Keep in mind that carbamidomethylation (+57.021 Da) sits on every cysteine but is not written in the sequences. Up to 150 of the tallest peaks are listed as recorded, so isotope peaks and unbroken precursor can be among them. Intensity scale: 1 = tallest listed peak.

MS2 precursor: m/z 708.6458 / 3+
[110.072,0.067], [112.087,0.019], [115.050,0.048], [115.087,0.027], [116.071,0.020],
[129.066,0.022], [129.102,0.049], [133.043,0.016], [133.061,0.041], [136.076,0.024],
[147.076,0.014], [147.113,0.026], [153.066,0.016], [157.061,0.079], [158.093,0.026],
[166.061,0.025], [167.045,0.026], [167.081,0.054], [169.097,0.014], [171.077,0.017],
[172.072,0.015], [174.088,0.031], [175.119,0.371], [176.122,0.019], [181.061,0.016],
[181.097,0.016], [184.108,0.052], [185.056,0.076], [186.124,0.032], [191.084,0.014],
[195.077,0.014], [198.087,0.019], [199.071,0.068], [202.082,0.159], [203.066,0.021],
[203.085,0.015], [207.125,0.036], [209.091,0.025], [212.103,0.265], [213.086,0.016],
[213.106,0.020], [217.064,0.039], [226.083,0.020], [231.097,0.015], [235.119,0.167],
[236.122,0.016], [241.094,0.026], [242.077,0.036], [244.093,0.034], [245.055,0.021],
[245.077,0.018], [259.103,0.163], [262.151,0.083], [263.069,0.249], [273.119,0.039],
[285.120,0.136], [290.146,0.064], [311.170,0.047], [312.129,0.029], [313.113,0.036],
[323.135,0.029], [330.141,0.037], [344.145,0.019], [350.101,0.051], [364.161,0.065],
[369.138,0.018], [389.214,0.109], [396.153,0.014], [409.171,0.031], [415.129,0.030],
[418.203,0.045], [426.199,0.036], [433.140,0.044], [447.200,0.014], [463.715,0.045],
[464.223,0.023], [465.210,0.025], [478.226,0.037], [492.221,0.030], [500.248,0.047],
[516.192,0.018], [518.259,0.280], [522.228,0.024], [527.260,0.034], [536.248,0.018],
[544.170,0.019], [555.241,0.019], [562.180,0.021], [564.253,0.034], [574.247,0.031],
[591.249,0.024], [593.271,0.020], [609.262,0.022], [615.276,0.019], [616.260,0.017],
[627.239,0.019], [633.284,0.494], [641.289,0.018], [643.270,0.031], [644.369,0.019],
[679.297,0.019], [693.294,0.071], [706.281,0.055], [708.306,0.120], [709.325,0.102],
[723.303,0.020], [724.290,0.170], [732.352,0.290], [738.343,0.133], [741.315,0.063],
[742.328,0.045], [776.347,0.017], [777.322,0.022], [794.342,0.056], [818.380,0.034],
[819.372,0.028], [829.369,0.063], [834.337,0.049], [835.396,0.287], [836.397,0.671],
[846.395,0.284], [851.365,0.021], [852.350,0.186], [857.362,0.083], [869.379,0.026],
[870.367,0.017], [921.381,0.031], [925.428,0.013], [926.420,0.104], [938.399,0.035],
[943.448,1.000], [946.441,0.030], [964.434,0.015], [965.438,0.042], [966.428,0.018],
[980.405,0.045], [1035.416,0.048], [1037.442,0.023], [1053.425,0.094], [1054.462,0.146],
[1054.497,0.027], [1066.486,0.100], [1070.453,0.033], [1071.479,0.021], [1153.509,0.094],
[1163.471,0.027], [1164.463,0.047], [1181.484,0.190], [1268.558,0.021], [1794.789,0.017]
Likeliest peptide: SNGAPHETGSDQPNVDEVDR
Confidence: 99%
Alternatives: none in contention
Mods: none
Calculated monoisotopic mass: 2122.9152 Da
Backbone bonds with an ion: 17 of 19
From protein: Nuclear pore complex protein Nup98-Nup96 (LOC118280944, A0A9R0F2A6)
Position in protein: 674-693
Order taken from the database: S1-N2, P5-H6
What each peak is: 175.119 = y1 | 290.146 = y2 | 389.214 = y3 | 518.259 = y4 | 633.284 = y5 | 732.352 = y6 | 846.395 = y7 | 943.448 = y8 | 1794.789 = y16 | 202.082 = b2 | 259.103 = b3 | 330.141 = b4 | 564.253 = b6 | 693.294 = b7 | 794.342 = b8 | 851.365 = b9 | 938.399 = b10 | 1053.425 = b11 | 1181.484 = b12 | 591.249 = b12(2+) | 158.093 = y1-NH3 | 273.119 = y2-NH3 | 500.248 = y4-H2O | 615.276 = y5-H2O | 616.260 = y5-NH3 | 829.369 = y7-NH3 | 926.420 = y8-NH3 | 463.715 = y8-NH3(2+) | 185.056 = b2-NH3 | 241.094 = b3-H2O | 242.077 = b3-NH3 | 312.129 = b4-H2O | 313.113 = b4-NH3 | 777.322 = b8-NH3 | 834.337 = b9-NH3 | 1035.416 = b11-H2O | 1163.471 = b12-H2O | 1164.463 = b12-NH3 | 174.088 = a2 | 129.066 = int(GA) | 169.097 = int(AP) | 172.072 = int(NG) | 184.108 = int(PN-CO) | 203.066 = int(SD) | 207.125 = int(PH-CO) | 212.103 = int(PN) | 213.086 = int(ET-H2O) | 231.097 = int(ET) | 235.119 = int(PH) | 244.093 = int(DQ) | 245.077 = int(DE) | 311.170 = int(PNV) | 344.145 = int(VDE) | 364.161 = int(PHE) | 426.199 = int(PNVD) | 465.210 = int(PHET) | 522.228 = int(PHETG) | 555.241 = int(PNVDE) | 609.262 = int(PHETGS) | 110.072 = imm(H) | 112.087 = imm(R-NH3) | 176.122 = y1+i | 203.085 = b2+i | 213.106 = int(PN)+i | 236.122 = int(PH)+i | 464.223 = y8-NH3(2+)+i

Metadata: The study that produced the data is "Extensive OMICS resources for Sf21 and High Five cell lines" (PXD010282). Species in the dataset: Spodoptera frugiperda and Trichoplusia ni. Sample conditions: strain: Sf21; material: cells; extract: tryptic peptides, high pH reversed-phase prefractionated; method: MaxQuant Andromeda peak list, HCD FTMS. The digest was prepared with trypsin. Processing: isotope clusters collapsed and converted to charge 1; other peaks left as measured.